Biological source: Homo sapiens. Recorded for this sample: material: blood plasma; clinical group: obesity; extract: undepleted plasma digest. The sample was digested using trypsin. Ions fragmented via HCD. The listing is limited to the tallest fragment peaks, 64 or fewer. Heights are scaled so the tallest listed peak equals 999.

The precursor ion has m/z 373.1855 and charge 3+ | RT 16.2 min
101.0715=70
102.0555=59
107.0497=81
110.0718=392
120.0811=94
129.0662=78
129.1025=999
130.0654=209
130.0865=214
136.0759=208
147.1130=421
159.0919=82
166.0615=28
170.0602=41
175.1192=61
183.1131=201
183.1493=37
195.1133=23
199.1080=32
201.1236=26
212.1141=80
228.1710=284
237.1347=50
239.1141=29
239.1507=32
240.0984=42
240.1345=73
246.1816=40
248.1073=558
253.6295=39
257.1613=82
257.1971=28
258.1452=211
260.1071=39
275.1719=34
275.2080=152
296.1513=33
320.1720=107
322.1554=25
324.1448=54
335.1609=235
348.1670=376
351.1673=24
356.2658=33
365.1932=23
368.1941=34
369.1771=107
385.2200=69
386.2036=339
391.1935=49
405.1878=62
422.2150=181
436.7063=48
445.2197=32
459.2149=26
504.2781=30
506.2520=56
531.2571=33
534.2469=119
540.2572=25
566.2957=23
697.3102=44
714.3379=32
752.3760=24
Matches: {"[Acetyl]-SVHWYQQK": 0.99}
Calculated mass: 1116.5352 Da; Precursor mass error: -0.5 ppm; Share of listed intensity explained: 53%; Neutral mass: 1116.535 Da; Order not shown by the fragments: S1-V2, Y5-Q6
What each peak is:
imm Q	101.07
a1	102.06
imm H	110.07
y1-H2O	129.10
y1-NH3	130.09
imm Y	136.08
y1	147.11
imm W	159.09
a2	201.12
y2-H2O	257.16
y2-NH3	258.15
y2	275.17
b3-H2O	348.17
y3-H2O	385.22
y3-NH3	386.20
y6-NH3^2+	436.71
y6^2+	445.22
b4-H2O	534.25
y4	566.30
b5-H2O	697.31
y5	752.38